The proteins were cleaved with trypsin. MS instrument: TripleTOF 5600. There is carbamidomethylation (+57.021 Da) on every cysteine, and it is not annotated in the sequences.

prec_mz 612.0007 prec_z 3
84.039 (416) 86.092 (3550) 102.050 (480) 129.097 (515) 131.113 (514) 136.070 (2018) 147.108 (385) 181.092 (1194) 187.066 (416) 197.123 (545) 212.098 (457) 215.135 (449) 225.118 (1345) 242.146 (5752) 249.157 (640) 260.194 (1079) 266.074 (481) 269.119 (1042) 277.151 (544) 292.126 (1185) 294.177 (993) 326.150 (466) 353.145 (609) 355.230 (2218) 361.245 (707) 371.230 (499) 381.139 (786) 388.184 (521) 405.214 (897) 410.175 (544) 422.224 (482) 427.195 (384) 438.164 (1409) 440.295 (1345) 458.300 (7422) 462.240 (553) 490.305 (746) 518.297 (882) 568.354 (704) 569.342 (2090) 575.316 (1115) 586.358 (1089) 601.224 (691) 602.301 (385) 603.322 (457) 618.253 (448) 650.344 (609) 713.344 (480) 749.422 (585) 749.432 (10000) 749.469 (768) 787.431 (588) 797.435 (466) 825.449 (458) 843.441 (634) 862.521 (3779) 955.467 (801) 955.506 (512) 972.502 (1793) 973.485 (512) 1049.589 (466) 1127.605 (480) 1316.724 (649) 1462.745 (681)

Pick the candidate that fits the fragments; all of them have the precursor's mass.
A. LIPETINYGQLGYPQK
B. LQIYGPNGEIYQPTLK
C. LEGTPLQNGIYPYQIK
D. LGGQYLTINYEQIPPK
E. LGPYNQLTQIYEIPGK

LQIYGPNGEIYQPTLK, labeled B. Compare the matched b and y ions: 1 for A, 11 for B, 1 for C, 0 for D and 0 for E.

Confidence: secure
Annotation:
| m/z | ion |
|---|---|
| 260.194 | y2 |
| 361.245 | y3 |
| 458.300 | y4 |
| 586.358 | y5 |
| 749.422 | y6 |
| 862.521 | y7 |
| 242.146 | b2 |
| 355.230 | b3 |
| 518.297 | b4 |
| 575.316 | b5 |
| 843.441 | b8 |
| 440.295 | y4-H2O |
| 568.354 | y5-H2O |
| 650.344 | y12-NH3++ |
| 1462.745 | y13-NH3 |
| 955.467 | b9-NH3 |
| 490.305 | a4 |
| 405.214 | int. QIY |